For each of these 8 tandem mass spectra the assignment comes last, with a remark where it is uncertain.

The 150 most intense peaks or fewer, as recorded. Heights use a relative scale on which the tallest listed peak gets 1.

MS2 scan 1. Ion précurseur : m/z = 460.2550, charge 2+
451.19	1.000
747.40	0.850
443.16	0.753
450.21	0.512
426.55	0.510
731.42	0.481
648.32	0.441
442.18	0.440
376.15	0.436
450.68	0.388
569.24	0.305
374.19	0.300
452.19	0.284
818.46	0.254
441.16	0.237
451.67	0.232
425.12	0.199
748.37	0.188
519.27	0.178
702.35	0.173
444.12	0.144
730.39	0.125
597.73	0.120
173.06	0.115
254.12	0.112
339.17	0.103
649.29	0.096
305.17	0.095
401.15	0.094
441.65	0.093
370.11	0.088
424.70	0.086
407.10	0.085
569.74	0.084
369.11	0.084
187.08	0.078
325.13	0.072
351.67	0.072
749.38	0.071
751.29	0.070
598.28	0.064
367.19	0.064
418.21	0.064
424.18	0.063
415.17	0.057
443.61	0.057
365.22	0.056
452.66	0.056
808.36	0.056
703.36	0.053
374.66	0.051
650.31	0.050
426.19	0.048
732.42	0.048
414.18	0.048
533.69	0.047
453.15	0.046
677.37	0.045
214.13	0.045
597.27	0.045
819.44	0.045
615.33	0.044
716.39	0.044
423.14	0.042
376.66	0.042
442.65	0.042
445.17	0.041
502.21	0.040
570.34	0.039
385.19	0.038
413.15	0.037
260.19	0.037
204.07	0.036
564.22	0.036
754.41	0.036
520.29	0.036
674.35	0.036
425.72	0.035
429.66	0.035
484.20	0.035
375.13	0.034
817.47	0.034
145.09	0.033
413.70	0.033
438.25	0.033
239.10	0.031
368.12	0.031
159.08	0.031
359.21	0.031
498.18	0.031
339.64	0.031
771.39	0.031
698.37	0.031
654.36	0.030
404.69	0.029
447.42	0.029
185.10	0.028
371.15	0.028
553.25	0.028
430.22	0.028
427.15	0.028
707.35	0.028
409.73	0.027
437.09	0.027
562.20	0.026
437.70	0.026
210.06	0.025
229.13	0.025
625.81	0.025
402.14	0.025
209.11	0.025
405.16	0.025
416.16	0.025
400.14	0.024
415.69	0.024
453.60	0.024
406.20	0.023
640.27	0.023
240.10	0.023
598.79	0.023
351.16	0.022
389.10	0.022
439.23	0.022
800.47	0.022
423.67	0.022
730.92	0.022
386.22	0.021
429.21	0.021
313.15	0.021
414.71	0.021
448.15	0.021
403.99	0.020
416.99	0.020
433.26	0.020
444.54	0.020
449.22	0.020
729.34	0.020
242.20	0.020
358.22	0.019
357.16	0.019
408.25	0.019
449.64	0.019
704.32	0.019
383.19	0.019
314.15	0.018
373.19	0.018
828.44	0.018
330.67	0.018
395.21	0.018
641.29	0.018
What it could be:
1. ATVETITGK	probable, 90%
Mods: none | Precursor error: -7.3 ppm | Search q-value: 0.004 | Residues the ladder does not order: G8-K9
What each peak is:
- 145.09: a(2)
- 173.06: b(2)
- 204.07: y(2)
- 254.12: b(3)-H2O
- 305.17: y(3)
- 374.19: y(7)(2+)
- 401.15: b(4)
- 402.14: b(4)+i
- 418.21: y(4)
- 424.70: y(8)(2+)
- 451.19: parent-H2O(2+)
- 519.27: y(5)
- 520.29: y(5)+i
- 615.33: b(6)
- 648.32: y(6)
- 649.29: y(6)+i
- 698.37: b(7)-H2O
- 716.39: b(7)
- 730.39: y(7)-NH3
- 747.40: y(7)
- 748.37: y(7)+i

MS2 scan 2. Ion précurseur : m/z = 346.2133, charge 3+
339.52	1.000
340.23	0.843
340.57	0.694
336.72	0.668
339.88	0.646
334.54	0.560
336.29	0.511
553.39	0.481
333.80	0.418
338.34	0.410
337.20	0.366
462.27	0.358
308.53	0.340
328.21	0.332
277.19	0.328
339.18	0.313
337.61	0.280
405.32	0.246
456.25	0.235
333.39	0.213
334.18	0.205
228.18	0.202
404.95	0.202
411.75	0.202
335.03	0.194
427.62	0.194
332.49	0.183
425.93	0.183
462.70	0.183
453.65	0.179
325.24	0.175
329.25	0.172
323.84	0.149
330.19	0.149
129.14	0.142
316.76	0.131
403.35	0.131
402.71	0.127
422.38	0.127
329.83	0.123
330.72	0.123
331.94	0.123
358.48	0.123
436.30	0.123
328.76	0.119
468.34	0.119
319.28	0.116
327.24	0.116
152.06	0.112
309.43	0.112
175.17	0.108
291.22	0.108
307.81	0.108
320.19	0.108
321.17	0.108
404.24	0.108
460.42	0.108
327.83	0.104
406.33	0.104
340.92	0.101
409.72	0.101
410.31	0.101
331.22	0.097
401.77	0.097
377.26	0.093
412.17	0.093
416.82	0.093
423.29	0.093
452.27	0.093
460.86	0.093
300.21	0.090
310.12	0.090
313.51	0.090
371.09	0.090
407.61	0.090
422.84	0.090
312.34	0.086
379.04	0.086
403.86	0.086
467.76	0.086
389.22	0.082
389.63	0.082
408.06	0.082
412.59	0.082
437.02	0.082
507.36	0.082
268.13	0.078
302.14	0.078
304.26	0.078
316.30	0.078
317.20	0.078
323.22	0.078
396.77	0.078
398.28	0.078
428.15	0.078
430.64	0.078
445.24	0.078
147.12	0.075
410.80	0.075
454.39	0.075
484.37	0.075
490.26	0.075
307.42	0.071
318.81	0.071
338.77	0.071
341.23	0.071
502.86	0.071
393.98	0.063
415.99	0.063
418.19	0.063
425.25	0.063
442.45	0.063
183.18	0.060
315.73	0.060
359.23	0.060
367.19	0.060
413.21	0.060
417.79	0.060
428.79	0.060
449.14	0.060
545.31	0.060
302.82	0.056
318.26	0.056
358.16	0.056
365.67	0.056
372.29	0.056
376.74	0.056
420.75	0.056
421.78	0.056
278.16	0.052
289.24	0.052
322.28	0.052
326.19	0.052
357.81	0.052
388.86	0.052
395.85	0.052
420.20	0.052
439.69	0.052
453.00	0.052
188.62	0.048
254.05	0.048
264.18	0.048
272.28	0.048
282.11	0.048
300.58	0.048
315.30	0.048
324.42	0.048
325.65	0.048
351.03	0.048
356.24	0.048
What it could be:
1. LNKKPPSPR	probable, 90%
Mods: none | Precursor error: -0.8 ppm | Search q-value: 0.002 | Residues the ladder does not order: none
What each peak is:
- 175.17: y(1)
- 228.18: b(2)
- 272.28: y(2)
- 277.19: y(5)(2+)
- 328.21: a(3)
- 339.88: b(6)(2+)
- 356.24: b(3)
- 359.23: y(3)
- 405.32: y(7)(2+)
- 456.25: y(4)
- 462.27: y(8)(2+)
- 484.37: b(4)
- 553.39: y(5)

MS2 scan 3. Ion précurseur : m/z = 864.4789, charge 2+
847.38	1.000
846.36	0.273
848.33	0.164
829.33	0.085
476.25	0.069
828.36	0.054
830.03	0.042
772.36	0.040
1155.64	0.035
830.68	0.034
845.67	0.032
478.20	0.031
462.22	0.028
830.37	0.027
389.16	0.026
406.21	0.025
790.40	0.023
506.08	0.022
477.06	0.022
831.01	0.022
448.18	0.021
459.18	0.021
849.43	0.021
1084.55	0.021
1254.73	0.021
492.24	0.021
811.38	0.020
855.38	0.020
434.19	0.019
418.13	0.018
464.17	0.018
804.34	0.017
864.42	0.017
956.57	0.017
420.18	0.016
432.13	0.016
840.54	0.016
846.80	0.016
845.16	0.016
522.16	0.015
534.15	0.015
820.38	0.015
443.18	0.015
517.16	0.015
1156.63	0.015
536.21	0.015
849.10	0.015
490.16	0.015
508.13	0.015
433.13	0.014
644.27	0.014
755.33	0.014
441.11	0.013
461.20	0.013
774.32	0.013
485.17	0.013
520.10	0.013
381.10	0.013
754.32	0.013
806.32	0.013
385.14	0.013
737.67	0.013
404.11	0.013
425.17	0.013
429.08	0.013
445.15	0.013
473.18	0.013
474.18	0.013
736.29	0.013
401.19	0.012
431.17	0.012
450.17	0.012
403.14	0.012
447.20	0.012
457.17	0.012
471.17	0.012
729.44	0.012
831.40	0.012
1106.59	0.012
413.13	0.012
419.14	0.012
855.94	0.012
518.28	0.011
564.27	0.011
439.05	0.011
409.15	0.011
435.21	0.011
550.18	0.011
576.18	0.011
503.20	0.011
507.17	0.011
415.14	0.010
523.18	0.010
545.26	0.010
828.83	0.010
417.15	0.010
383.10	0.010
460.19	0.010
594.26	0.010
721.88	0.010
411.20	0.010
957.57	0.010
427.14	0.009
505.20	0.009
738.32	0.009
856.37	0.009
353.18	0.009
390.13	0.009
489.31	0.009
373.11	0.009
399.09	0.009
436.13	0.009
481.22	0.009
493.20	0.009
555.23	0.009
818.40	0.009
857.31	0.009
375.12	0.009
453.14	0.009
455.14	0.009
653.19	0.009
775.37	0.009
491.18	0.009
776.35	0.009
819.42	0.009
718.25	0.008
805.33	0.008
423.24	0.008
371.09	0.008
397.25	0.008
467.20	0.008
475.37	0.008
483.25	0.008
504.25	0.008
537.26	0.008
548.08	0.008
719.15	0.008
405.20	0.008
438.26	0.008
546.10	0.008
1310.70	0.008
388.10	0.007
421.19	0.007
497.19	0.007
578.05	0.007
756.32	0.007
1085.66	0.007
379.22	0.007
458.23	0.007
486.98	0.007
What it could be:
1. LGSSEVAQVQLVVDGVK	likely, 65%
What each peak is:
- 772.36: b(8)
- 1155.64: y(11)
- 1156.63: y(11)+i
- 1254.73: y(12)

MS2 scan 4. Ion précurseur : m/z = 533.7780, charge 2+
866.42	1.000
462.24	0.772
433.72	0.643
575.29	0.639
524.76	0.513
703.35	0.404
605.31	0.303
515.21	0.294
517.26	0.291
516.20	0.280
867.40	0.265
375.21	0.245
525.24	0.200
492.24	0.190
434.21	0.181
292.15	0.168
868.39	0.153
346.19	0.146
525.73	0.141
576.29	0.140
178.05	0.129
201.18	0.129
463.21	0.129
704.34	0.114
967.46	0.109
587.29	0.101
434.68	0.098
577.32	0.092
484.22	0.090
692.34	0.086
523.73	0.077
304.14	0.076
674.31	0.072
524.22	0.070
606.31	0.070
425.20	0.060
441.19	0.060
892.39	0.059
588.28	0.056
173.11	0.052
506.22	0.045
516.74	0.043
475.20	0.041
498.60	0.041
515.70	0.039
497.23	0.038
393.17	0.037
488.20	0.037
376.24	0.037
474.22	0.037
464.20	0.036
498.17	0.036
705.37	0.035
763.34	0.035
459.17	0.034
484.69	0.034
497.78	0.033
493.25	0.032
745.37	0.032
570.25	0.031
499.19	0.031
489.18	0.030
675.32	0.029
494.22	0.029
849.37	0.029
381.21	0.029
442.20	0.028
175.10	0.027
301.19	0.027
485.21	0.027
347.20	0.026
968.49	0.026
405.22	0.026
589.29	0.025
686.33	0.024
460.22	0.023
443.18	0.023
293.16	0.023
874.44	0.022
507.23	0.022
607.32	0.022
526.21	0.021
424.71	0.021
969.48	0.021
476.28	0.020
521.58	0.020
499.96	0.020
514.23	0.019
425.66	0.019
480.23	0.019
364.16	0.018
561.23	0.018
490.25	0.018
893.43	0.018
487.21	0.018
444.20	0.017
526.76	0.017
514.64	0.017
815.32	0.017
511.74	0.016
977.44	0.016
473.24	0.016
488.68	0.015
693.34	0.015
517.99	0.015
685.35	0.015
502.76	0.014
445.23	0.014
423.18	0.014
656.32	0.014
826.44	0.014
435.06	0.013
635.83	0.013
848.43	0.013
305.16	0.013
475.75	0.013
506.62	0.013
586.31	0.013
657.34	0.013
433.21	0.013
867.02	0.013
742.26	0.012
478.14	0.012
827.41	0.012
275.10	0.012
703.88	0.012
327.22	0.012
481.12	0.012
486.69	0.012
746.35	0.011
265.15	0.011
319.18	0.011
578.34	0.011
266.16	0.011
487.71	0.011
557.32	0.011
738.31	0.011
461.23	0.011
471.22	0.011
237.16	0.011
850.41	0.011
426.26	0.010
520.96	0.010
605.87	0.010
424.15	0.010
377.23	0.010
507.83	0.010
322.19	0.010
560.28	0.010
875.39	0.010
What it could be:
1. VTYQLSAER	confident, 99%
Mods: none | Precursor error: -3.8 ppm | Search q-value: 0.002 | Residues the ladder does not order: none
What each peak is:
- 173.11: a(2)
- 175.10: y(1)
- 201.18: b(2)
- 304.14: y(2)
- 346.19: b(3)-H2O
- 375.21: y(3)
- 376.24: y(3)+i
- 433.72: y(7)(2+)
- 462.24: y(4)
- 463.21: y(4)+i
- 474.22: b(4)-H2O
- 484.22: y(8)(2+)
- 492.24: b(4)
- 493.25: b(4)+i
- 524.76: parent-H2O(2+)
- 575.29: y(5)
- 576.29: y(5)+i
- 587.29: b(5)-H2O
- 605.31: b(5)
- 674.31: b(6)-H2O
- 686.33: y(6)-NH3
- 692.34: b(6)
- 693.34: b(6)+i
- 703.35: y(6)
- 745.37: b(7)-H2O
- 763.34: b(7)
- 849.37: y(7)-NH3
- 850.41: y(7)-NH3+i
- 866.42: y(7)
- 874.44: b(8)-H2O
- 892.39: b(8)
- 893.43: b(8)+i
- 967.46: y(8)
- 968.49: y(8)+i

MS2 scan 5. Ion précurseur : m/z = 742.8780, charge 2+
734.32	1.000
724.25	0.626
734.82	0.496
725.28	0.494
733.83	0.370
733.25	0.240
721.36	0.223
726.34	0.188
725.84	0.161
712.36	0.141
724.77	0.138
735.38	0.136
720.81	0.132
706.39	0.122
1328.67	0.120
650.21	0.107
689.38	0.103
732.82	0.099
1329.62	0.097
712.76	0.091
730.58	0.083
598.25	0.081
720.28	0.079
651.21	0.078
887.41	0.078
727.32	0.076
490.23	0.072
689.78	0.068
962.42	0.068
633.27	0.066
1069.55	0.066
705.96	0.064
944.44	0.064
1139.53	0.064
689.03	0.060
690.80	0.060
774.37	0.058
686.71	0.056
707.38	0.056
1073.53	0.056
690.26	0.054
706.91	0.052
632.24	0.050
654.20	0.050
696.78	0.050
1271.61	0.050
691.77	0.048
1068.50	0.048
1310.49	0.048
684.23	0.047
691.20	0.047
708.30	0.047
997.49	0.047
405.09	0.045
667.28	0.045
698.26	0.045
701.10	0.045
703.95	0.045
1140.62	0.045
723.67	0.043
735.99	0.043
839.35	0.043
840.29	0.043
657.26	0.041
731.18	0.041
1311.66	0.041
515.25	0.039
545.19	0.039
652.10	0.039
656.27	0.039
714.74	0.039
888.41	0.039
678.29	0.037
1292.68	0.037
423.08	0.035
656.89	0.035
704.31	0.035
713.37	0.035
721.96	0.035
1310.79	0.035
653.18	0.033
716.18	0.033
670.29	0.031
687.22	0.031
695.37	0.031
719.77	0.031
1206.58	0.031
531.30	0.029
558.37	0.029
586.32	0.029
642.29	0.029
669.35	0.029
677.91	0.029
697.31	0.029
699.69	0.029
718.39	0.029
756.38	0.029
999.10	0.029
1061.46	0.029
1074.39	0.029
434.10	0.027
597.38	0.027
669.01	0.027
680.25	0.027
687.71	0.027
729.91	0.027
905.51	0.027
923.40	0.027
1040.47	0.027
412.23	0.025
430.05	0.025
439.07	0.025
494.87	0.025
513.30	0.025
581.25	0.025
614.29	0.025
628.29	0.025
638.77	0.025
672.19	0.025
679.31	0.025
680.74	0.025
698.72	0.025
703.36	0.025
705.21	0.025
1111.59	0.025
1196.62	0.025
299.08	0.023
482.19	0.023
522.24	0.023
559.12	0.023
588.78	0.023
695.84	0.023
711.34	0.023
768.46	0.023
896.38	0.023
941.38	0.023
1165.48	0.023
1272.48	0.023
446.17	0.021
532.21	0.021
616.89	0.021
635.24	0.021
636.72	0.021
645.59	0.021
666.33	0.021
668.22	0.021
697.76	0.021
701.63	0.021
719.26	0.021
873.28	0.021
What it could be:
1. RGPTGEIGATGAAGNR	probable, 95%
Mods: none | Precursor error: -5.2 ppm | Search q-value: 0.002 | Residues the ladder does not order: P3-T4, G5-E6, N15-R16
What each peak is:
- 412.23: b(4)
- 545.19: y(6)
- 581.25: b(6)-NH3
- 598.25: b(6)
- 711.34: b(7)
- 734.32: parent-H2O(2+)
- 734.82: parent-NH3(2+)
- 768.46: b(8)
- 774.37: y(9)
- 839.35: b(9)
- 887.41: y(10)
- 888.41: y(10)+i
- 997.49: b(11)
- 1068.50: b(12)
- 1073.53: y(12)
- 1074.39: y(12)+i
- 1139.53: b(13)
- 1140.62: b(13)+i
- 1196.62: b(14)
- 1271.61: y(14)
- 1272.48: y(14)+i
- 1328.67: y(15)
- 1329.62: y(15)+i

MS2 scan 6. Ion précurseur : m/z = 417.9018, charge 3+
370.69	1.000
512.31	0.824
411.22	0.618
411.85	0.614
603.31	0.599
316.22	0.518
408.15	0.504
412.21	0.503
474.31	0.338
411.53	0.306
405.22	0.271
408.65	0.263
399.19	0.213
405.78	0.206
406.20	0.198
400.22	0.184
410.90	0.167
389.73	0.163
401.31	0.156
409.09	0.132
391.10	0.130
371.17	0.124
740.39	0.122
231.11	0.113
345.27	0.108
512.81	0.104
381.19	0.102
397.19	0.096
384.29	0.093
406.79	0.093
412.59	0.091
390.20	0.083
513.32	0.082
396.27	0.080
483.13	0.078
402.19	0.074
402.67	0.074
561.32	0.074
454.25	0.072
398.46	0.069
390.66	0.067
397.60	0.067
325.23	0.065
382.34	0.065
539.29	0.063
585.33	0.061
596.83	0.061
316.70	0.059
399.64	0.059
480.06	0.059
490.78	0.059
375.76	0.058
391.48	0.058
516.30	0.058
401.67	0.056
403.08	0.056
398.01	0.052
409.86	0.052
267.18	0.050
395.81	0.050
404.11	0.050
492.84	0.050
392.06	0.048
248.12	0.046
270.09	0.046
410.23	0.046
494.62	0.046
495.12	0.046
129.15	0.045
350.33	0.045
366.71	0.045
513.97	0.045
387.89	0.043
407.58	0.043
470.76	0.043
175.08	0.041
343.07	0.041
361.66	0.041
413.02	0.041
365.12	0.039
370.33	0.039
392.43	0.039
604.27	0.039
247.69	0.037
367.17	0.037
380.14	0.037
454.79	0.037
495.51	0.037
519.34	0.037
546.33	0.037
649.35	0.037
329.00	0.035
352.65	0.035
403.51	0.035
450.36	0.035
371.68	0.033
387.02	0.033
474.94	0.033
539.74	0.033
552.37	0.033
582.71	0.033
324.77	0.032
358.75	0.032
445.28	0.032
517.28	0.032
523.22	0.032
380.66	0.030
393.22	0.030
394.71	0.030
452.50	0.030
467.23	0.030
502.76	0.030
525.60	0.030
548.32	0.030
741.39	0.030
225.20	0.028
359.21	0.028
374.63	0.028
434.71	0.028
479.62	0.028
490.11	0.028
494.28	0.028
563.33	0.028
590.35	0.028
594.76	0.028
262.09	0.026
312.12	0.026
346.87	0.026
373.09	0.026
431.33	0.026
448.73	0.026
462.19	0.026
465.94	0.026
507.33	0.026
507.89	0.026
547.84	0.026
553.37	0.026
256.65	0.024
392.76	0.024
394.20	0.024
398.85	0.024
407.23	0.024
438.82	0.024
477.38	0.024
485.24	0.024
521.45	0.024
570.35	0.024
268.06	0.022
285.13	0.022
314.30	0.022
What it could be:
1. RLNKHEEGLR	probable, 95%
Mods: none | Precursor error: -0.6 ppm | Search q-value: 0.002 | Residues the ladder does not order: R1-N3, G8-R10
What each peak is:
- 345.27: y(3)
- 370.69: y(6)(2+)
- 381.19: b(6)-NH3(2+) or b(6)-H2O(2+)
- 384.29: b(3)
- 389.73: b(6)(2+)
- 411.85: parent-H2O(3+)
- 474.31: y(4)
- 512.31: b(4)
- 603.31: y(5)
- 604.27: y(5)+i
- 740.39: y(6)
- 741.39: y(6)+i

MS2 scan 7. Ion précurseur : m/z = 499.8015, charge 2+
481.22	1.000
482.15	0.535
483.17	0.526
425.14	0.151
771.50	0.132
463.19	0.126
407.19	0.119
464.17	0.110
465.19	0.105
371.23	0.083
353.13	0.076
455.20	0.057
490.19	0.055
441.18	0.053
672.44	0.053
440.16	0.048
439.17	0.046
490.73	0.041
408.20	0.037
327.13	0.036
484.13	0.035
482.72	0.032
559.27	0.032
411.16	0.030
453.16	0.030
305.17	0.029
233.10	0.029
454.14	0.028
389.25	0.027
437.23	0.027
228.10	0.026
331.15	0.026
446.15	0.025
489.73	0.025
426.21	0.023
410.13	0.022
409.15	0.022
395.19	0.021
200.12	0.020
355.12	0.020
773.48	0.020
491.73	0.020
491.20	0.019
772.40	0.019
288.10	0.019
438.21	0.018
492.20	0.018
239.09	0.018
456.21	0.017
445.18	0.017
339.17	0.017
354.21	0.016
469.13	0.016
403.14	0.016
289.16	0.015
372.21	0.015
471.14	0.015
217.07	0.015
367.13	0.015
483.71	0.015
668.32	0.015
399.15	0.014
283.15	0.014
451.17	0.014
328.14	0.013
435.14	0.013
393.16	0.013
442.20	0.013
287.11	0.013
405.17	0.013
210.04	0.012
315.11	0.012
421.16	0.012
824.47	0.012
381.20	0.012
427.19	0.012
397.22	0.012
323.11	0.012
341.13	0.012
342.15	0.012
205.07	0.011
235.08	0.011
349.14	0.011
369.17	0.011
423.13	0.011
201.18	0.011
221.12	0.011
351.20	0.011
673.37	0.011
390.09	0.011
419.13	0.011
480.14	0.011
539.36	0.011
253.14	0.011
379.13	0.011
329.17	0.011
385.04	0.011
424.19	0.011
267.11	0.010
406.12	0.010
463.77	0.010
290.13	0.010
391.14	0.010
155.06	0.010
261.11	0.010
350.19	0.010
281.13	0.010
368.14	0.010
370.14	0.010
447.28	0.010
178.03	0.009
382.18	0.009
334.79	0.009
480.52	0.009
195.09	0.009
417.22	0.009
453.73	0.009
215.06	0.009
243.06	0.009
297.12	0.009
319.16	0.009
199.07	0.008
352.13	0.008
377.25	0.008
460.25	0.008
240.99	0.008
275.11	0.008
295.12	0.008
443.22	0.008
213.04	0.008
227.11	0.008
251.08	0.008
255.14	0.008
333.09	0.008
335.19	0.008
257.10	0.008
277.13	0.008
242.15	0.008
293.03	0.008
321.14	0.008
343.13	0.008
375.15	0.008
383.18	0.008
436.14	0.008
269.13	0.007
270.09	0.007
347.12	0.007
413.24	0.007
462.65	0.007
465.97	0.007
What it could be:
1. NIVLVEGVR	possible, 45%
What each peak is:
- 200.12: a(2)
- 228.10: b(2)
- 327.13: b(3)
- 331.15: y(3)
- 440.16: b(4)
- 559.27: y(5)
- 672.44: y(6)
- 673.37: y(6)+i
- 771.50: y(7)
- 772.40: y(7)+i

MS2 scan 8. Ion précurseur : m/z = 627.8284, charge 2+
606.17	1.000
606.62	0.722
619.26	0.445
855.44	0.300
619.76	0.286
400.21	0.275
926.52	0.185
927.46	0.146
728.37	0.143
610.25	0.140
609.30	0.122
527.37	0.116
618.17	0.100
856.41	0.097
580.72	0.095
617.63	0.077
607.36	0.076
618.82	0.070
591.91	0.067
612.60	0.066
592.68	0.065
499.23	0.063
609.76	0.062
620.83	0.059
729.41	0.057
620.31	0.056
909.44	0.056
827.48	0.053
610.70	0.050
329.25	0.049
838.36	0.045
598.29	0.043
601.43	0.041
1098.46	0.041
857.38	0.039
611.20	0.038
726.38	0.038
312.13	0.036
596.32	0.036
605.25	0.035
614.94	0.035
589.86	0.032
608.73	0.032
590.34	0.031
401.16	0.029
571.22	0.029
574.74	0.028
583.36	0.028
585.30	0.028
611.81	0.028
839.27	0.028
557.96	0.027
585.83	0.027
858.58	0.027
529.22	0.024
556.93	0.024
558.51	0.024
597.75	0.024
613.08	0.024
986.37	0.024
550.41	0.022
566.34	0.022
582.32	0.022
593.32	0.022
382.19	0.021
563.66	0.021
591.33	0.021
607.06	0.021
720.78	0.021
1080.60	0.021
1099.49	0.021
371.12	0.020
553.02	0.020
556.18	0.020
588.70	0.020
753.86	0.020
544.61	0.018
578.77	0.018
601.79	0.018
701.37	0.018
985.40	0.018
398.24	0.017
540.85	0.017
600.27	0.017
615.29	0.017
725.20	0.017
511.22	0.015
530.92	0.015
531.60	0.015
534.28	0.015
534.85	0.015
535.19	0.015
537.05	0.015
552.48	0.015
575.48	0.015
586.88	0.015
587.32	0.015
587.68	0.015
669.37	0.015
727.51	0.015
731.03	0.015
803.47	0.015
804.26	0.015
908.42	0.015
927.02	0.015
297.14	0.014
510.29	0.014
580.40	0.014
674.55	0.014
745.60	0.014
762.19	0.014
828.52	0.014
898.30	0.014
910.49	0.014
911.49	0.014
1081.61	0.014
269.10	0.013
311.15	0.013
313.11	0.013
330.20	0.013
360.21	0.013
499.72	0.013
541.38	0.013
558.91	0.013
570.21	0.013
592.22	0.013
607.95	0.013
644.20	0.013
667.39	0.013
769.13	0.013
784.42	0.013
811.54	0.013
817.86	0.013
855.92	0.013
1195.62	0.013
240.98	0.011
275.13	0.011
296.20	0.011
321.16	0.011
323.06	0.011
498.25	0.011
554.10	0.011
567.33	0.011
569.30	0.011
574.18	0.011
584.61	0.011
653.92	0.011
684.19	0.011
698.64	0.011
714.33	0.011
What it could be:
1. RLQEAQEAPGR	confident, 99%
Mods: none | Precursor error: -4.3 ppm | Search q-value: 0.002 | Residues the ladder does not order: L2-E4, P9-R11
What each peak is:
- 312.13: y(3)-NH3
- 382.19: y(4)-H2O
- 400.21: y(4)
- 401.16: y(4)+i
- 499.23: a(4)
- 527.37: b(4)
- 529.22: y(5)
- 598.29: b(5)
- 619.26: parent-H2O(2+)
- 619.76: parent-NH3(2+)
- 726.38: b(6)
- 727.51: b(6)+i
- 728.37: y(7)
- 729.41: y(7)+i
- 827.48: a(7)
- 838.36: b(7)-NH3
- 839.27: b(7)-NH3+i
- 855.44: b(7)
- 909.44: b(8)-NH3
- 910.49: b(8)-NH3+i
- 926.52: b(8)
- 1098.46: y(10)
- 1099.49: y(10)+i

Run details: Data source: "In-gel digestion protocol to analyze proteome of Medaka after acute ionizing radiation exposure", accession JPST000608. Adult wild-type Medaka were either sham-exposed or acutely exposed to 0.5 Gy of caesium-137 gamma radiation, then dissected 24 h later into carcasses, organs and intestines. Tissue proteomes were compared by SDS-PAGE lane fractionation, in-gel tryptic digestion and LC-MS/MS to find radiation-responsive proteins. Enzyme used for proteolysis: trypsin. Fragments were measured at unit resolution, so match them within 0.5 m/z.